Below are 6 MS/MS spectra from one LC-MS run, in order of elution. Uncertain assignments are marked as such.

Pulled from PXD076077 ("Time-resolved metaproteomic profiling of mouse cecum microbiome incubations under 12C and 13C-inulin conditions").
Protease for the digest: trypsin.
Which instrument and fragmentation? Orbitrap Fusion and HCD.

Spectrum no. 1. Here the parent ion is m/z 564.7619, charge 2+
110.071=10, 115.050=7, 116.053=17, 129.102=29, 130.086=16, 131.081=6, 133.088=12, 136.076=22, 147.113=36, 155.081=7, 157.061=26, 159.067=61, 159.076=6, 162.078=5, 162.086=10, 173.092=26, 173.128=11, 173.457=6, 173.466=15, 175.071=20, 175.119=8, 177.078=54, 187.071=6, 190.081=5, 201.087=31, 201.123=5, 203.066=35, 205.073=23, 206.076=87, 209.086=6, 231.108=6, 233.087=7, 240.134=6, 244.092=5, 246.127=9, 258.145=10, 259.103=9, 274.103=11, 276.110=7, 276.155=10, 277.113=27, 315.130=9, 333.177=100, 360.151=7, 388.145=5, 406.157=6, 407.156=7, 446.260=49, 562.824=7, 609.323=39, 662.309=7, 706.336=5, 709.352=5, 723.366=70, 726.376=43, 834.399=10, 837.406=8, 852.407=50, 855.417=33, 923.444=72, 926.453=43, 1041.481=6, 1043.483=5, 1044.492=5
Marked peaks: 333.177 (y3), 923.444 (y8), 723.366 (y6), 852.407 (y7), 446.260 (y4), 609.323 (y5), 147.113 (y1), 203.066 (b2), 201.087 (int(AE)), 129.102 (y1-H2O), 173.092 (int(AE-CO)), 136.076 (imm(Y)), 175.071 (a2), 130.086 (y1-NH3), 274.103 (b3), 258.145 (y2-H2O), 834.399 (y7-H2O), 276.155 (y2), 315.130 (int(AEN)), 407.156 (int(ENY)), 159.076 (int(DA-CO)), 187.071 (int(DA)), 244.092 (int(EN)), 706.336 (y6-NH3)
Likeliest peptide: SDAENYLGEK with an M+3 precursor
Match confidence: high
Molecular formula: C47H72N12O20
Bond coverage: 8 of 9
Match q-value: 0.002

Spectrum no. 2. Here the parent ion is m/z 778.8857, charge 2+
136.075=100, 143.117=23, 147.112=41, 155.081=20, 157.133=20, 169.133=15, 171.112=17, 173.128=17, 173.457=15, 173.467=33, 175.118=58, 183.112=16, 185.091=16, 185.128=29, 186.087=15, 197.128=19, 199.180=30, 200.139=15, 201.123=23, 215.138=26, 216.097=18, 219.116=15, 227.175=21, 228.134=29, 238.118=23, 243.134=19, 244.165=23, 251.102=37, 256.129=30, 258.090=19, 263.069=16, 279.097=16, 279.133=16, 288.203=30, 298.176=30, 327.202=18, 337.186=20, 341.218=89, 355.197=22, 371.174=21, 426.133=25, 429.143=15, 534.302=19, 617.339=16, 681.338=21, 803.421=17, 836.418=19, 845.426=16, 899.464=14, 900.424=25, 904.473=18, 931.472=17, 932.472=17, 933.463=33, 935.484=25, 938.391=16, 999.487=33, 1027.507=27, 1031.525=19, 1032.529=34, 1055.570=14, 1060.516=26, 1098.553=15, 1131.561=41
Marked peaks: 175.118 (y1), 932.472 (y7 M+1), 931.472 (y7), 803.421 (y6), 1098.553 (y9-NH3)
Likeliest peptide: NPNDAIQTVQWNR with an M+1 precursor
Match confidence: low

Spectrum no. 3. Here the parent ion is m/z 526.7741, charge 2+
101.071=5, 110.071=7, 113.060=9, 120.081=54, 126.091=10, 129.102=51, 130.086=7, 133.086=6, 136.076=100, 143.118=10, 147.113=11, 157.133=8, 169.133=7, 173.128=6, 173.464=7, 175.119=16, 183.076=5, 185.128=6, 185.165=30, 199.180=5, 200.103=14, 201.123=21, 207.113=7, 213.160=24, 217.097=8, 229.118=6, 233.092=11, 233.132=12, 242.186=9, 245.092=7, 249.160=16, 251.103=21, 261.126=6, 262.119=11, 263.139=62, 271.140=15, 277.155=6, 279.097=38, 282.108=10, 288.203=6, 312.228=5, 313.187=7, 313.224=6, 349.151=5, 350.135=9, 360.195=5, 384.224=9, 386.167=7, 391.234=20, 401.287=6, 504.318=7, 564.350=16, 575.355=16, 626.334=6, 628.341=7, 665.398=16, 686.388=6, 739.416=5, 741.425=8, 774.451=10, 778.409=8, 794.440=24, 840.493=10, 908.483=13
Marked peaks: 136.076 (imm(Y)), 263.139 (y2), 120.081 (imm(F)), 279.097 (b2), 251.103 (a2), 391.234 (y3), 575.355 (y5), 271.140 (int(AQA)), 774.451 (y7), 384.224 (int(AQAL)), 350.135 (b3), 313.187 (int(QAL)), 504.318 (y4), 386.167 (int(DAQA)), 686.388 (y6-NH3), 313.224 (int(ALK)), 101.071 (imm(Q))
Likeliest peptide: YDAQALKPF
Match confidence: high
Molecular formula: C50H73N11O14
Precursor mass error: -0.2 ppm
Bond coverage: 6 of 8
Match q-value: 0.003

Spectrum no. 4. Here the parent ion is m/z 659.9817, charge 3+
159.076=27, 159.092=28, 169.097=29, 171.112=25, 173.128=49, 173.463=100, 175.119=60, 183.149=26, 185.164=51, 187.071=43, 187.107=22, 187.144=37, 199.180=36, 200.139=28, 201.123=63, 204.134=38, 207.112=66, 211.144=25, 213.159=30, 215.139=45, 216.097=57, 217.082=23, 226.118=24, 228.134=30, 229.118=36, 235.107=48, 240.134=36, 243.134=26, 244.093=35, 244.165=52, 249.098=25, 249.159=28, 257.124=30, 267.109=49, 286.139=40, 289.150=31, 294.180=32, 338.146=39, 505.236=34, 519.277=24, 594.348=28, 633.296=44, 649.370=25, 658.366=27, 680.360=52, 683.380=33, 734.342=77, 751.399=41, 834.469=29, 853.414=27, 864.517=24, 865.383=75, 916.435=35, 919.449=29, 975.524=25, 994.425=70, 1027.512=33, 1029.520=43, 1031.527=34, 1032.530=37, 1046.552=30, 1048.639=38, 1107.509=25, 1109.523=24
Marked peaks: 734.342 (y6), 865.383 (y7), 994.425 (y8), 175.119 (y1), 633.296 (y5), 505.236 (y4), 257.124 (b3), 853.414 (b11-H2O), 1107.509 (y9)
Likeliest peptide: AANAGGVATSALEMTQNSER
Match confidence: fairly high
Molecular formula: C78H132N26O32S
Precursor mass error: +0.6 ppm
Bond coverage: 8 of 19
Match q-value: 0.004

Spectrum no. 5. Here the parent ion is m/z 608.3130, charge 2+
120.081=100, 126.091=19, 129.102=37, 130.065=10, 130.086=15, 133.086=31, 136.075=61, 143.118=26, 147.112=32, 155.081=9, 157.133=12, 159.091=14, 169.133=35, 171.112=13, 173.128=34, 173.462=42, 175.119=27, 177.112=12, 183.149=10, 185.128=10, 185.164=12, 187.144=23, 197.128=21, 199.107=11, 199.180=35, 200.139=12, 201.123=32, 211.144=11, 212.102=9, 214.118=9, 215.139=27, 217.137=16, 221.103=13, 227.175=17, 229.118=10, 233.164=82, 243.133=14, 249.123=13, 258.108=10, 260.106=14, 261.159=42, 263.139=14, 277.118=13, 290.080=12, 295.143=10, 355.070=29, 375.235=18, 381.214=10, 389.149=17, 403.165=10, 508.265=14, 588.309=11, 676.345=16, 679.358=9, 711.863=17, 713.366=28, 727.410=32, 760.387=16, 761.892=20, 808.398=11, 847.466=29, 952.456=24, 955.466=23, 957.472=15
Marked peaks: 120.081 (imm(F)), 233.164 (a2), 261.159 (b2), 129.102 (y1-H2O), 147.112 (y1), 952.456 (b9), 676.345 (y7), 130.086 (y1-NH3), 403.165 (int(EAAM))
Likeliest peptide: IFFEAAMAANK with an M+3 precursor
Match confidence: medium
Not ruled out: FLRDFENFK [very low]
More than one peptide fits the precursor and some of the fragments.

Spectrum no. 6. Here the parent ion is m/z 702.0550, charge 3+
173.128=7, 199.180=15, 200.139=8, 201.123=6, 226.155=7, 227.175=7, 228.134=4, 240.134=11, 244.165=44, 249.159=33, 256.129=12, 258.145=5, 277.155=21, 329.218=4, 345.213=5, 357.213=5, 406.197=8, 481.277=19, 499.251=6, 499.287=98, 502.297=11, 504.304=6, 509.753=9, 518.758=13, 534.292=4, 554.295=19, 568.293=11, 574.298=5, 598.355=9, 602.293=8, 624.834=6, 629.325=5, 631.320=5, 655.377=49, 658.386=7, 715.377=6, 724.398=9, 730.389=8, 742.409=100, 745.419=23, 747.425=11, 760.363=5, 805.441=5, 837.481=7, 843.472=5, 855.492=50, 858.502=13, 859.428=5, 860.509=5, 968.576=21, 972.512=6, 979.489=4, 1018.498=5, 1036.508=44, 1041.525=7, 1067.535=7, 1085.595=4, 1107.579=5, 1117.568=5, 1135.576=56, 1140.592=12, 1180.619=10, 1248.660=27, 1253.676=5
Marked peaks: no assignments
Likeliest peptide: no confident match